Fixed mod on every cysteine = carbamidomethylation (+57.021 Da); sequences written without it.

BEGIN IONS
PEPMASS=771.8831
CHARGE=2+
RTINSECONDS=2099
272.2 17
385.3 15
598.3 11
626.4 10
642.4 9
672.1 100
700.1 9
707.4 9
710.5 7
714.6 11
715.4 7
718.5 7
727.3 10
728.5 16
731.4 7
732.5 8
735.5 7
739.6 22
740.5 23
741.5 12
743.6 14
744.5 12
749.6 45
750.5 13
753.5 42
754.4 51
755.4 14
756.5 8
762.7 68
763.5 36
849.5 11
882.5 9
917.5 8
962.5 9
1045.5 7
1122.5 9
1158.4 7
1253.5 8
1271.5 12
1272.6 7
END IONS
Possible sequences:
1) EAPEAQM[Oxidation]QGSLLPR	0.99
PTMs: oxidation on M7 | Molecular formula: C64H107N19O23S | Monoisotopic mass: 1541.7508 Da | Precursor mass error: +0.6 ppm | Order taken from the database: P3-Q6, M7-Q8, G9-L11, P13-R14
Peak assignments: 272.2 is y2, 385.3 is y3, 642.4 is y6, 917.5 is y8, 672.1 is y12^2+, 707.4 is y13^2+, 626.4 is b6, 1158.4 is b11, 1271.5 is b12, 753.5 is y7-17, 1253.5 is b12-18, 598.3 is a6, 762.7 is precursor-18^2+, 1272.6 is b12 isotope

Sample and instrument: Sample details: run type: standard; material: synthetic tryptic peptide pool. MS2 spectra: CID, acquired on Orbitrap Fusion ETD. Low-resolution MS/MS; allow 0.5 m/z on fragment masses. Material: synthetic peptides.